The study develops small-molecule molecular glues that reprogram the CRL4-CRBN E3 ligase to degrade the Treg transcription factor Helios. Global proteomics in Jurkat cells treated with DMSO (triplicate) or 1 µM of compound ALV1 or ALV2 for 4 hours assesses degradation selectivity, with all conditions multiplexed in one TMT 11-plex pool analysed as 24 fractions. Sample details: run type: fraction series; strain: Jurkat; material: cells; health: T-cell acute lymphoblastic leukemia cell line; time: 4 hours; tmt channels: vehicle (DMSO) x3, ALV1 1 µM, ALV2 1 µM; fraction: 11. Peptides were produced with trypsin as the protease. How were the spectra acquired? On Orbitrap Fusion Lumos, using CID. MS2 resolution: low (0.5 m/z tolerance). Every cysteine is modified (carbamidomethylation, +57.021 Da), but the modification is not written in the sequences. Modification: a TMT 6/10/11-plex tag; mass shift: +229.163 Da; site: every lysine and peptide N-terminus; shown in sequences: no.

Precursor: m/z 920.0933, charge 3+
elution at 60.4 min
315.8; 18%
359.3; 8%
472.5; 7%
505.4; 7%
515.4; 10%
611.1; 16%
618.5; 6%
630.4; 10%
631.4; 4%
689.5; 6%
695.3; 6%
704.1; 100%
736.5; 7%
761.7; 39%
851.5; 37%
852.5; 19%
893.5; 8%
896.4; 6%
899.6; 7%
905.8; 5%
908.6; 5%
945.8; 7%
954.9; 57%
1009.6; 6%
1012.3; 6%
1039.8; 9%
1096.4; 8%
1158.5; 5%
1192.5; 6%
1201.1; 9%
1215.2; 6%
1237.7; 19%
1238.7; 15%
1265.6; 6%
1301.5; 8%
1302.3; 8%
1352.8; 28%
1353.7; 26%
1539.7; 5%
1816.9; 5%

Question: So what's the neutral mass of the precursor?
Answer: Applying (m/z − 1.00728) × 3 yields 2757.258 Da.

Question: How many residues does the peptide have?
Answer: 22 amino acid residues.

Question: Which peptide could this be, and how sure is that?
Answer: TLYEDGTLDDGEYNPTDDRPSR [secure]

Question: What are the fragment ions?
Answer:
- y12++, 704.1
- y17++, 954.9
- y13++, 761.7
- b5 or b13++, 851.5
- b10, 1352.8
- b10 13C, 1353.7
- b9, 1237.7
- y5++, 315.8
- y10++, 611.1
- b9 13C, 1238.7
- y4, 515.4
- y5, 630.4
- y3, 359.3
- b4, 736.5
- b14-H2O++, 899.6
- b7++, 505.4
- y8++, 472.5
- y18++, 1012.3
- b7, 1009.6
- y20++, 1158.5
- b6, 908.6
- y5 13C, 631.4

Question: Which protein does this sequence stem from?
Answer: DNA-directed RNA polymerases I, II, and III subunit RPABC3 (POLR2H, P52434), residues 63 to 84.

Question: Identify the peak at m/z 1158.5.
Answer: Identity of m/z 1158.5: y20++ - the last 20 residues (YEDGTLDDGEYNPTDDRPSR), charge 2+.

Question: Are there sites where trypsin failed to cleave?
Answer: The peptide contains none.

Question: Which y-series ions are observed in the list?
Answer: y3, y4, y5, y8, y10, y12, y13, y17, y18 and y20.